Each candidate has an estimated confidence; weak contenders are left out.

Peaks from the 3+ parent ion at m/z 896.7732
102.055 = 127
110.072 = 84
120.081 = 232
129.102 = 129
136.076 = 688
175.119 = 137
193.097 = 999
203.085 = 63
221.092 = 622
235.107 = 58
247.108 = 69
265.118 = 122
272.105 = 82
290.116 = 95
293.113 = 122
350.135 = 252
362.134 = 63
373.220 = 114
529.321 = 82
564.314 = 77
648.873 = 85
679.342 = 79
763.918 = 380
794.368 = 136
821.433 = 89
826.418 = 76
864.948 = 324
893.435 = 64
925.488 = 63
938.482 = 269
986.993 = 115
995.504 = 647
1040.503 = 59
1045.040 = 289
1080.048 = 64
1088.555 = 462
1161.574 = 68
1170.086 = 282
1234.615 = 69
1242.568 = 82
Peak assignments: imm(E) at 102.055; imm(F) at 120.081; imm(Y) at 136.076; y1 at 175.119; a2 at 193.097; b2 at 221.092; FS internal at 235.107; YE-CO internal at 265.118; YE internal at 293.113; b3 at 350.135; y3 at 373.220; y4 at 529.321; y11 2+ at 648.873; y13 2+ at 763.918; y14 2+ at 821.433; y7-NH3 at 826.418; y15 2+ at 864.948; y8-NH3 at 925.488; y16 2+ at 938.482; y17-NH3 2+ at 986.993; y17 2+ at 995.504; y18 2+ at 1045.040; y19-NH3 2+ at 1080.048; y19 2+ at 1088.555; y20-NH3 2+ at 1161.574; y20 2+ at 1170.086; y21 2+ at 1234.615
ID: GYEYSVNFSDTEQLLVNAERPTR 99%
Calculated monoisotopic mass: 2687.2827 Da
Precursor error: +5.6 ppm
Intensity explained: 86%
Cleavages seen: 13 of 22
From protein: GM15464p (CG30122-RB, C7LAA5)
Precursor neutral mass: 2687.298 Da
Residues whose order the peaks leave open: G1-Y2, T11-E12, Q13-E19, P21-T22

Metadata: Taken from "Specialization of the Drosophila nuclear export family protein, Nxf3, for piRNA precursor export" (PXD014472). Sample origin: Drosophila melanogaster. The protease used was trypsin. Tandem mass spectra were obtained on Q Exactive HF by means of HCD fragmentation.